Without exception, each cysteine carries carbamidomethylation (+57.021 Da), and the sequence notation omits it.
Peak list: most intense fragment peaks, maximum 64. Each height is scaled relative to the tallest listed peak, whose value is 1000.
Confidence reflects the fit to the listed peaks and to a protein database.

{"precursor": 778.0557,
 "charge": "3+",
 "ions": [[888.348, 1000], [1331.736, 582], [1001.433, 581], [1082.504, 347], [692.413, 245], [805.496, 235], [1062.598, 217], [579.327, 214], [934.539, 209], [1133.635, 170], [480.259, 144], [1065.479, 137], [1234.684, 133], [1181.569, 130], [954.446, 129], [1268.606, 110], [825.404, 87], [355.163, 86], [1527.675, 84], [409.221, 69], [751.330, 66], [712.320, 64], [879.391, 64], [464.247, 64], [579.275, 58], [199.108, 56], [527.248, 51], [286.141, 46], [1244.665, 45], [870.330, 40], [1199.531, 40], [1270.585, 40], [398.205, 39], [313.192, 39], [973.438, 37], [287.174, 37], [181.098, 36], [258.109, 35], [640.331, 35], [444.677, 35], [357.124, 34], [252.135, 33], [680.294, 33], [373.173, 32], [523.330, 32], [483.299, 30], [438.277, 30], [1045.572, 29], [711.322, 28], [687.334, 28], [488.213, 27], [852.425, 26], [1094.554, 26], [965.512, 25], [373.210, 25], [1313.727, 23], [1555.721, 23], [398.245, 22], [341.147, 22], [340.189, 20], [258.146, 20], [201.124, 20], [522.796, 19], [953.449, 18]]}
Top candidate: SRDEGGNGDIPTAQELLVAYAR (confidence 99%)
Calculated mass: 2331.1455 Da; Precursor mass error: -0.1 ppm; Share of listed intensity explained: 69%; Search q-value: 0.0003; From protein: Large subunit GTPase 1 (LSG1, P53145); Organism: Saccharomyces cerevisiae; Measured neutral mass: 2331.145 Da; Residues whose order the peaks leave open: S1-E4, G5-D9, Y20-R22
Fragment ions: 181.098 (int(PT-H2O)), 199.108 (int(PT)), 258.109 (int(QE)), 286.141 (int(GDI)), 398.205 (int(PTAQ)), 409.221 (y3), 444.677 (b9++), 480.259 (y4), 488.213 (b4), 522.796 (y9-H2O++), 527.248 (int(PTAQE)), 579.327 (y5), 640.331 (int(PTAQEL)), 692.413 (y6), 805.496 (y7), 870.330 (b9-H2O), 888.348 (b9), 934.539 (y8), 973.438 (a10), 1001.433 (b10), 1045.572 (y9-NH3), 1062.598 (y9), 1133.635 (y10), 1199.531 (b12), 1234.684 (y11), 1313.727 (y12-H2O), 1331.736 (y12), 1527.675 (b15)

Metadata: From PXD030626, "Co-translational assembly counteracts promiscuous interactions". The specimen is from Saccharomyces cerevisiae. Strep-Tactin affinity pull-down eluates reduced (TCEP), alkylated (IAA), S-trap tryptic digestion, OASIS desalting; nano-LC C18 (50 cm) 90 min gradient, data-dependent HCD on Orbitrap Fusion Lumos. Recorded for this sample: material: affinity pull-down eluate. Digest: trypsin. The data come from Orbitrap Fusion Lumos. Charge deconvolution was applied to those fragments whose charge was readable.